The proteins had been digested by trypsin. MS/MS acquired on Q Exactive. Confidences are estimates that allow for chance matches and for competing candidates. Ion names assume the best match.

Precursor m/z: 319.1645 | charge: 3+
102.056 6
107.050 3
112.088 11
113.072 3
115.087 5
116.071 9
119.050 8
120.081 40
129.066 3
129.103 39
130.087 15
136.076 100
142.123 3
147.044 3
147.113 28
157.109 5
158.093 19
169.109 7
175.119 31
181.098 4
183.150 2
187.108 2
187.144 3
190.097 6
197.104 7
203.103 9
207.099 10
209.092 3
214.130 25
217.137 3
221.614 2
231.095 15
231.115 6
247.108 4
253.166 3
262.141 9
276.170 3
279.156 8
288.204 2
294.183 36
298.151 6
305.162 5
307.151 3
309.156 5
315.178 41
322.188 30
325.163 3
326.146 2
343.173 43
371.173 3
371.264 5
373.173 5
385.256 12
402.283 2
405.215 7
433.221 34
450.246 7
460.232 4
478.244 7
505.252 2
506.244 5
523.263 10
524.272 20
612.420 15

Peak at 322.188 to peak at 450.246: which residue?
Here the gap is 128.058, a match for glutamine (Q) with its residue mass of 128.059.

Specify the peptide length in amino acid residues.
Residue count: 7.

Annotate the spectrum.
{"175.119": "y1 +R", "322.188": "y2 +F", "450.246": "y3 +Q", "214.130": "b2 +RG", "343.173": "b3 +E", "157.109": "y1-18", "158.093": "y1-17", "305.162": "y2-17", "433.221": "y3-17", "197.104": "b2-17", "325.163": "b3-18", "326.146": "b3-17", "315.178": "a3", "478.244": "parent(2+)", "102.056": "imm(E)", "112.088": "imm(R-17)", "120.081": "imm(F)", "136.076": "imm(Y)"}

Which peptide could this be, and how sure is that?
RGEYQFR
Reliability: very strong

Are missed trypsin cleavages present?
Missed after R1; count 1.

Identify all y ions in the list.
y1, y2 and y3.

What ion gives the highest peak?
m/z 136.076 represents imm(Y), namely the immonium ion of tyrosine.